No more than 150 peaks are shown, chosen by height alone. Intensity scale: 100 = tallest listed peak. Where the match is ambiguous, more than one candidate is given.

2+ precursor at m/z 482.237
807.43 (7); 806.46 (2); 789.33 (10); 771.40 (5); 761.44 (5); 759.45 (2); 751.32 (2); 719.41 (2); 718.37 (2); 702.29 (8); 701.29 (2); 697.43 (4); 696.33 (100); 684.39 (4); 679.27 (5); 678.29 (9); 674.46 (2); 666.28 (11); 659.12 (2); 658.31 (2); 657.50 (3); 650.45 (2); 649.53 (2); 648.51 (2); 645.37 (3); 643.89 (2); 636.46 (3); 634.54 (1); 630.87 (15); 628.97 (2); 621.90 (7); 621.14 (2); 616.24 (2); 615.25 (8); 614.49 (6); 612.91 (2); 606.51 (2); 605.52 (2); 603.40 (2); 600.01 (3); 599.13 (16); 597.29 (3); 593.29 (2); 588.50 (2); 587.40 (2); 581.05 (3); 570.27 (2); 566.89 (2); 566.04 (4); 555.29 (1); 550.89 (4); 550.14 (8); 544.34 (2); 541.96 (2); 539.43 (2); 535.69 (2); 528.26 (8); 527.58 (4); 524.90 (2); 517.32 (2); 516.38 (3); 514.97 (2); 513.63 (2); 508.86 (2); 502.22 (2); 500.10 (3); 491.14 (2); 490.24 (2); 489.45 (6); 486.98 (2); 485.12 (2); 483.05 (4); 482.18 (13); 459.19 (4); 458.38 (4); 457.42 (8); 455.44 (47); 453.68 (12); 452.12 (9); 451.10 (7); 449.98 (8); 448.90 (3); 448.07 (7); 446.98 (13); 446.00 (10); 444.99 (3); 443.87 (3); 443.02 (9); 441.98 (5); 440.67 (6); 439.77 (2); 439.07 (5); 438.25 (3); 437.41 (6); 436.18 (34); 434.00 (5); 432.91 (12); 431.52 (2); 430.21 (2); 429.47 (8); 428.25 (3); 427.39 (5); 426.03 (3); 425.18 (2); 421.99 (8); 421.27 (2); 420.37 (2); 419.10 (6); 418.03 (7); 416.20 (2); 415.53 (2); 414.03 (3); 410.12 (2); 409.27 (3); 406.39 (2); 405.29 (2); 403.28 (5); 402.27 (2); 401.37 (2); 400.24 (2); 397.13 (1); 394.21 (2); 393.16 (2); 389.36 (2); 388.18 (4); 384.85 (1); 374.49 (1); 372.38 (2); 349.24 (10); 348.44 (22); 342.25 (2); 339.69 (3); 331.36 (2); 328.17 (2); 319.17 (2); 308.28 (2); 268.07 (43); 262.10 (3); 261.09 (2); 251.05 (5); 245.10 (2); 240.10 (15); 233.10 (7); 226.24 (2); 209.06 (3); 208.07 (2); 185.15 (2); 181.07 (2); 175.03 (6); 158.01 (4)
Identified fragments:
- y6, 696.33
- b2, 268.07
- y4, 436.18
- y5, 599.13
- a2, 240.10
- b7, 789.33
- y6-H2O, 678.29
- b5, 615.25
- b6, 702.29
- b4, 528.26
- y1, 175.03
- b2-NH3, 251.05
- y6 isotope, 697.43
- y5 isotope, 600.01
- y2, 262.10
- b5-H2O, 597.29
- y2-NH3, 245.10
- b5 isotope, 616.24
Candidate: (-17.03)-QRPYSSSR (prob. 99%)
Mods: cyclisation to pyroglutamate on the N-terminus
Elemental formula: C40H62N14O14
Monoisotopic mass: 962.4570 Da
Neutral mass: 962.459 Da
Residues whose order the peaks leave open: Q1-R2

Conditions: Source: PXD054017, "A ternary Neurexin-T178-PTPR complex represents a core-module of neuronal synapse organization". Organisms in this study: Mus musculus and Rattus norvegicus. The sample: material: brain membrane fraction; treatment: affinity purification with anti-CAC1E; method: Orbitrap Elite, CID top10. The protein sample was treated with trypsin for digestion. Fragmentation by CID. Expect fragment mass errors of up to 0.5 m/z.